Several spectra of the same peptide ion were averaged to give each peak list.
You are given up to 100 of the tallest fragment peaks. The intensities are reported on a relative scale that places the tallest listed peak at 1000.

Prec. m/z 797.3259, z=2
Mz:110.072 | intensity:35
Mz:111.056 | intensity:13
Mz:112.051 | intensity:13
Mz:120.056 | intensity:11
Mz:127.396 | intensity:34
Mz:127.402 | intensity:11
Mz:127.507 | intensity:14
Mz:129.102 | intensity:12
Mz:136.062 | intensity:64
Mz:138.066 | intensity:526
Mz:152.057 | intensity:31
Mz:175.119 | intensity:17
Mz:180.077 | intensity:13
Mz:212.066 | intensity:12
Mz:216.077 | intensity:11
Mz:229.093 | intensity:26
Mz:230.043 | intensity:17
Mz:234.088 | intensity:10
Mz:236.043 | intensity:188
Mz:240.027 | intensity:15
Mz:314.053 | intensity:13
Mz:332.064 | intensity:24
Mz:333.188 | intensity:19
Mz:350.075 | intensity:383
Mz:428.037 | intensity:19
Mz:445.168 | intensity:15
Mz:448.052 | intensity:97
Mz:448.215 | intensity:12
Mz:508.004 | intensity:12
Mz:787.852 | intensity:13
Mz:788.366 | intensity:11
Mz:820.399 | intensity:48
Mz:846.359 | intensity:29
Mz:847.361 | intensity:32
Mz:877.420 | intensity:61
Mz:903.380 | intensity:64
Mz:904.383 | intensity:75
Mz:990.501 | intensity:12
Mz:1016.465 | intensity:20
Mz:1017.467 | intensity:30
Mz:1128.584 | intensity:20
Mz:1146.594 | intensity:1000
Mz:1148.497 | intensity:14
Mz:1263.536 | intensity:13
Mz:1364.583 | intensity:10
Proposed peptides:
1) NNSDM[Oxidation]LGPGEDDTGR, probability 90%
Modifications: oxidation on M5
Chemical formula: C60H96N20O29S
Calculated mass: 1592.6373 Da
Intensity explained: 6%
Residues whose order the peaks leave open: S3-M5, P8-D11, T13-G14
Peak assignments:
mz,ion
903.380,y9
846.359,y8
229.093,b2
1016.465,y10
333.188,y3
175.119,y1
448.215,y4
212.066,b2-NH3

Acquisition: The sample material stems from Escherichia coli. Fragmentation was carried out by HCD.